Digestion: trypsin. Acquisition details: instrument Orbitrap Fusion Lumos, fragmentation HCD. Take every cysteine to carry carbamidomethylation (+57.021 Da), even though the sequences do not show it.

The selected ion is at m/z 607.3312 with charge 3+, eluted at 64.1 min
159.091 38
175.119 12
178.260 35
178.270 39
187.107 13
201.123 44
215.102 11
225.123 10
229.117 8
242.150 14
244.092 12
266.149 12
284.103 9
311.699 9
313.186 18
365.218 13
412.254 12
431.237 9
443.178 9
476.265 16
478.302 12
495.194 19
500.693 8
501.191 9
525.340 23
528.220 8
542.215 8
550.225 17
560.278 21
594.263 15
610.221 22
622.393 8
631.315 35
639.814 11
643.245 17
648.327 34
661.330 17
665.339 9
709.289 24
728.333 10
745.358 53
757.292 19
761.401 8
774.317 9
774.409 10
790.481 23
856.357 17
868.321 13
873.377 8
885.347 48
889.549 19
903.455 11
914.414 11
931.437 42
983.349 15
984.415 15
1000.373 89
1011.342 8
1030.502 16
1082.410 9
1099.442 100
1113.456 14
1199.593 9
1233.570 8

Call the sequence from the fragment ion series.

Precursor m/z 607.3312, charge 3+, neutral mass 1818.972 Da.

y ladder (C-terminus first), start = water + proton (19.018):
y1 175.119: +156.101 = R
y3 431.237: +256.118 = a gap consistent with Q + Q
y4 560.278: +129.041 = E
y5 631.315: +71.037 = A
y6 745.358: +114.043 = N
y7 931.437: +186.079 = W
y8 1030.502: +99.065 = V
Subtracting the last y ion from MH+: 789.48 = a gap, left open

b series, reading in from the N-terminus, initial value a proton (1.007):
b2 242.150: +241.143 = a gap that could be L/I + Q
b3 313.186: +71.036 = A
b4 412.254: +99.068 = V
b5 525.340: +113.086 = L/I
b6 622.393: +97.053 = P
b8 790.481: +168.088 = a gap that could be A + P
b9 889.549: +99.068 = V

Partial sequence: (241.143 Da)AVLP(168.088 Da)VWNAE(256.118 Da)R. Any L could be I.

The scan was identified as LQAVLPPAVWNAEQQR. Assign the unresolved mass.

LQ weighs 241.143, for the gap of 241.143.
PA weighs 168.090, for the gap of 168.088.
QQ weighs 256.117, for the gap of 256.118.
Total: 1818.974 Da calculated, 1818.972 Da from the precursor.

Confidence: 0.99
Peak assignments:
imm. W 159.091
y1 175.119
b2-NH3 225.123
b2 242.150
PPA internal 266.149
b3 313.186
PPAV internal 365.218
b4 412.254
y3 431.237
b5 525.340
y4 560.278
b6 622.393
y5 631.315
y11-NH3++ 639.814
y11++ 648.327
PPAVWN internal 665.339
y6-NH3 728.333
y6 745.358
b8 790.481
b9 889.549
y7-NH3 914.414
y7 931.437
y8 1030.502
Probably mixed in: RFDEILEASDGIMVAR (3+), giving y4 476.265, b5 661.330, y7 761.401, b6 774.409, b7 903.455, b11 1233.570